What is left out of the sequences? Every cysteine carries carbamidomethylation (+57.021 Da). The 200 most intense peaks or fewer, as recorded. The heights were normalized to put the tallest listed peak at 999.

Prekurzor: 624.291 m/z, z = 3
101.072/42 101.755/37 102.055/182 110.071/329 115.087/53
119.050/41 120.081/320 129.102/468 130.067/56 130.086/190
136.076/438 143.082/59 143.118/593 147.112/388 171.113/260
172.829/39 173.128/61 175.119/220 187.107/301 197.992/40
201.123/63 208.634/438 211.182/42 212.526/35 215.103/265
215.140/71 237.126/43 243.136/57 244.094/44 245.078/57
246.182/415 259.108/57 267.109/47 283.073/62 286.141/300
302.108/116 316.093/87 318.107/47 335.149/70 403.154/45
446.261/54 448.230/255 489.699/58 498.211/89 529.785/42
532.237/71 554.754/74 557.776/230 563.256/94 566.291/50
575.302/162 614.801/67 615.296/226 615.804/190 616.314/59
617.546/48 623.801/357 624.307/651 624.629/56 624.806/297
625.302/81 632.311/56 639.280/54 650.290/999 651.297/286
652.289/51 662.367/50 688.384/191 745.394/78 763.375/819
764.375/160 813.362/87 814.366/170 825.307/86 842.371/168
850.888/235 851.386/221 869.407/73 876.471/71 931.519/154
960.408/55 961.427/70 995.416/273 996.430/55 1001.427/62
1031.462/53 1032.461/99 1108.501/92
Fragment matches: 175.119 -> y1 +R | 448.230 -> y3 +SW | 563.256 -> y4 +D | 650.290 -> y5 +S | 763.375 -> y6 +L | 850.888 -> y14++ | 171.113 -> b2 +AV | 286.141 -> b3 +D | 639.280 -> b6 +SEH | 995.416 -> b9 +QNN | 498.211 -> b9++ | 1108.501 -> b10 +L | 554.754 -> b10++ | 842.371 -> y14-NH3++ | 489.699 -> b9-NH3++ | 143.118 -> a2 | 173.128 -> int. LS-CO | 187.107 -> int. VD-CO | 201.123 -> int. LS | 215.103 -> int. VD | 267.109 -> int. EH | 101.072 -> imm Q | 102.055 -> imm E | 110.071 -> imm H | 651.297 -> y5 13C | 764.375 -> y6 13C | 851.386 -> y14++ 13C
Rank 1: AVDSEHQNNLLSDSWR - 99%
Modifications: none
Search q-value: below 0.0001
Neutral mass: 1869.851 Da
Order not fixed by the main ion series: A1-V2, S4-H6, Q7-N9, S14-W15

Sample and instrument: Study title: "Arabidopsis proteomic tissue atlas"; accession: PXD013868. The biological source of the sample is Arabidopsis thaliana. Sample conditions: strain: Columbia-0; genotype: wild type. The digestion used trypsin. Recorded with HCD fragmentation (instrument: Q Exactive HF).